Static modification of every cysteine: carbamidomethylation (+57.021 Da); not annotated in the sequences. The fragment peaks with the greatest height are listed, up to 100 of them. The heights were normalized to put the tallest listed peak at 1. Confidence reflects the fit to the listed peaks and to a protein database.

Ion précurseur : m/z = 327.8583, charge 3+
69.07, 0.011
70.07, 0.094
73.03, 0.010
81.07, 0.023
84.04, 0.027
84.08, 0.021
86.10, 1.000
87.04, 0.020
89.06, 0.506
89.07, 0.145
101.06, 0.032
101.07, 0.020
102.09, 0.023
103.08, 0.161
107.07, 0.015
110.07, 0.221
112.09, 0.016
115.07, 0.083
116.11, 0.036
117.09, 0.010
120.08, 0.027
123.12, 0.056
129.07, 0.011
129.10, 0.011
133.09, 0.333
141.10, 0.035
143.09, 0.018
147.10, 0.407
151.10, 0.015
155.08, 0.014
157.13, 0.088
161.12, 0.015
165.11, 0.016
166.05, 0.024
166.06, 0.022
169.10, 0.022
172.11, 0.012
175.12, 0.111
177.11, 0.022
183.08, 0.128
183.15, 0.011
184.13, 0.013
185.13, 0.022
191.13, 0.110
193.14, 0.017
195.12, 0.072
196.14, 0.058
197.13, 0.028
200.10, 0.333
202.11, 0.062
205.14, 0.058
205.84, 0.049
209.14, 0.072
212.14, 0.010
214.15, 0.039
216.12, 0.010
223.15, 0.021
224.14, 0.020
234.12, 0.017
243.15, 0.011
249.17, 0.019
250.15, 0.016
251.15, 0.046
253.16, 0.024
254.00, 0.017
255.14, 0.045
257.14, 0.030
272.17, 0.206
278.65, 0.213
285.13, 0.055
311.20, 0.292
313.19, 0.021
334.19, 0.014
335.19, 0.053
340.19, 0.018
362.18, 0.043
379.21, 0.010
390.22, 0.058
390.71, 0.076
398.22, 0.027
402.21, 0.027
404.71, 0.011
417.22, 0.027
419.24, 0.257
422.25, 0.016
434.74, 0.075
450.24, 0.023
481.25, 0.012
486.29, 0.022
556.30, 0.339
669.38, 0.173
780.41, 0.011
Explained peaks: imm. L/I at 86.10, y4 at 556.30, internal-AQ at 200.10, y3 at 419.24, imm. H at 110.07, y4++ at 278.65, y2 at 272.17, y5 at 669.38, y1 at 175.12, imm. P at 70.07, a2 at 157.13, y6-NH3++ at 390.71, y7++ at 434.74, internal-HF at 285.13, y5++ at 335.19, internal-IH at 251.15, y2-NH3 at 255.14, internal-HF-CO at 257.14, internal-IHF at 398.22, imm. Q-NH3 at 84.04, imm. F at 120.08, y3-NH3 at 402.21, internal-AQIH at 450.24, b2 at 185.13, b3 at 313.19, internal-IH-CO at 223.15, imm. Q at 101.07, imm. R-NH3 at 112.09, internal-AQ-CO at 172.11, y6-NH3 at 780.41, internal-QIH at 379.21
Top hit: LAQIHFPR
Conf.: secure
PTMs: none
Monoisotopic mass: 980.5556 Da
Error: -2.6 ppm
Intensity explained: 51%
Backbone bonds with an ion: 7 of 7
Precursor neutral mass: 980.553 Da
Residues whose order the peaks leave open: none

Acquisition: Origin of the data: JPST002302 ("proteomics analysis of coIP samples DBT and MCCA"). Taxonomy: Mus musculus. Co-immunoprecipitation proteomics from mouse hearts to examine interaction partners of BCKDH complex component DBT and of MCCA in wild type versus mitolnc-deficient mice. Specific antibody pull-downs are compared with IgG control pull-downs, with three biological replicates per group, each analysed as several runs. Digestion protease: trypsin. Mass spectrometer: Q Exactive. Fragmentation method: HCD.